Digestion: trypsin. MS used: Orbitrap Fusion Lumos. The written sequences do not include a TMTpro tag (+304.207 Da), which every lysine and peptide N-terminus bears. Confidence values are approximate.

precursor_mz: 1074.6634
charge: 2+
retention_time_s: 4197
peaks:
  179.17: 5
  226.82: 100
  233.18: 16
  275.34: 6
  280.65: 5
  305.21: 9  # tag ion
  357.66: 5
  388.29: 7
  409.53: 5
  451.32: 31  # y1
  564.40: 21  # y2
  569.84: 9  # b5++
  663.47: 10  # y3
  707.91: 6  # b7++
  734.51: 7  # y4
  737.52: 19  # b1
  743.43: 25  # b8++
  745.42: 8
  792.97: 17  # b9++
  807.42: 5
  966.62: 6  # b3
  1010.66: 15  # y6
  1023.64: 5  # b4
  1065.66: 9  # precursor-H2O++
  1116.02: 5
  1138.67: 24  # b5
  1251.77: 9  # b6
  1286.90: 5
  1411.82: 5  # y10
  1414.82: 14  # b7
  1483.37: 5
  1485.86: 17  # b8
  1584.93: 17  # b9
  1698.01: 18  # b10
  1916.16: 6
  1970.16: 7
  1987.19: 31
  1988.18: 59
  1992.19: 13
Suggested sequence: KQTGDLYAVLK [very high, 99%]
Modifications: only the fixed ones
Share of listed intensity explained: 50%
Cleavages seen: 9 of 10
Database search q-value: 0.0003
Measured neutral mass: 2147.312 Da